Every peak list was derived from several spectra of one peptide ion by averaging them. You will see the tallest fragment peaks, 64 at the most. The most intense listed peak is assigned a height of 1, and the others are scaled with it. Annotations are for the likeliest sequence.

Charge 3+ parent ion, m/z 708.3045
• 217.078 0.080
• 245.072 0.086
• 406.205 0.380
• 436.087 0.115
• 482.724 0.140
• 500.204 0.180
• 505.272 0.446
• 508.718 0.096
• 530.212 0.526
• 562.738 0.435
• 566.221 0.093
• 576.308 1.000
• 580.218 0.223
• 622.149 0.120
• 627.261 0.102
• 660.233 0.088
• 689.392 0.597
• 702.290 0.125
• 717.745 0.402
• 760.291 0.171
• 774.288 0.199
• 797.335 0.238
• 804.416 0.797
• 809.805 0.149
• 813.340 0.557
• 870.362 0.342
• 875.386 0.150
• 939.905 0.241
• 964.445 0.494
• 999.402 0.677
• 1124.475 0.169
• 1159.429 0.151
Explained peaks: 406.205 is y3 | 505.272 is y4 | 576.308 is y5 | 689.392 is y6 | 804.416 is y7 | 964.445 is y8 | 482.724 is y8^2 | 1124.475 is y9 | 562.738 is y9^2 | 797.335 is y13^2 | 875.386 is y14^2 | 939.905 is y15^2 | 245.072 is b2 | 530.212 is b4 | 627.261 is b5 | 813.340 is b6 | 870.362 is b7 | 999.402 is b8 | 500.204 is b8^2 | 1159.429 is b9 | 580.218 is b9^2 | 660.233 is b10^2 | 717.745 is b11^2 | 774.288 is b12^2 | 809.805 is b13^2 | 217.078 is a2 | 702.290 is precursor-18^3 | 436.087 is C(+57.02)C(+57.02)D internal
Leading candidate: DEERPWGEC(+57.02)C(+57.02)DLAVC(+57.02)VK
Confidence: 0.99
Chemical formula: C87H135N25O31S3
Bonds covered: 13 of 16
Residues the ladder does not order: D1-E2, C15-K17

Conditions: Organism(s): Zea mays. The method of fragmentation was CID.